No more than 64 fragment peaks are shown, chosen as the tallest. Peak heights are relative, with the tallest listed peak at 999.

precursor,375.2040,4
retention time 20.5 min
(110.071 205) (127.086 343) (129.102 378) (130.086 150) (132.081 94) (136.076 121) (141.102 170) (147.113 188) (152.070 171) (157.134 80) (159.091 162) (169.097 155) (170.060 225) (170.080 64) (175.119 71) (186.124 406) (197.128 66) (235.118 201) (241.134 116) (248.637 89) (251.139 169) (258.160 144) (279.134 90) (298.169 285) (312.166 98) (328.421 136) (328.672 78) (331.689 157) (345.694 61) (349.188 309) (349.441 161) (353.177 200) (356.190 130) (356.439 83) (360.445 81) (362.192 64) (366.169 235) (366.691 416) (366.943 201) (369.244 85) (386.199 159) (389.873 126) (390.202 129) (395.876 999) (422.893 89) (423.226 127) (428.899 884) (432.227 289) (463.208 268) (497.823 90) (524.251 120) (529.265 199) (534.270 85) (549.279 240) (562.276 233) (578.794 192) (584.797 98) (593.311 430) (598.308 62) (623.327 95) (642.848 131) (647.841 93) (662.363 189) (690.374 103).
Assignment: NVVTREHLDRMK, almost certain
Precursor mass error: -0.9 ppm
Matched intensity: 38%
Bonds covered: 6 of 11
Measured neutral mass: 1496.787 Da
Residues whose order the peaks leave open: N1-V2, R5-H7, D9-M11
Ions assigned: 147.11 (y1) | 549.28 (y4) | 662.36 (y5) | 331.69 (y5^2) | 362.19 (y8^3) | 593.31 (y9^2) | 395.88 (y9^3) | 642.85 (y10^2) | 428.90 (y10^3) | 129.10 (y1-H2O) | 130.09 (y1-NH3) | 534.27 (y8-NH3^2) | 584.80 (y9-NH3^2) | 186.12 (a2) | 110.07 (immonium H)

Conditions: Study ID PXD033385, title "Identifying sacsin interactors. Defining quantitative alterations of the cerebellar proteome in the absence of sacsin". Species in the dataset: Homo sapiens and Mus musculus. Sample conditions: strain: C57BL/6; material: cerebellum; genotype: Sacs knockout; extract: whole tissue lysate (8 M urea); method: Orbitrap Exploris 480. Proteins were digested with trypsin. Fragmentation method: HCD.